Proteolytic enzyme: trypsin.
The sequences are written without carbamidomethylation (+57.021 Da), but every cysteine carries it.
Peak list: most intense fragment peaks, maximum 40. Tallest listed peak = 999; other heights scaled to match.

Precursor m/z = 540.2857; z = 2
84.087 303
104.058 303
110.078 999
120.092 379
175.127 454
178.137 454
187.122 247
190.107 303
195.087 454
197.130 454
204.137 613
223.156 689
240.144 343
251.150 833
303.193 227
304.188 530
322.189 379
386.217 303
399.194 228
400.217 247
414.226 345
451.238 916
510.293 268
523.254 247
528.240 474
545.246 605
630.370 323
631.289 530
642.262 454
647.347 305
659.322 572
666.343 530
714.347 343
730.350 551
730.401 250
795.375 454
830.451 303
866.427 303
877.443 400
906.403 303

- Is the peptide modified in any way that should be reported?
  No modifications to list.

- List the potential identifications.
  RQEMNVFR
Probability: 0.90

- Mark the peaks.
  y2 at 322.189; a3 at 386.217; b4-NH3 at 528.240; b4 at 545.246; b5-NH3 at 642.262; y5 at 666.343; y6 at 795.375; y7-NH3 at 906.403

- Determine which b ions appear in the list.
  b4.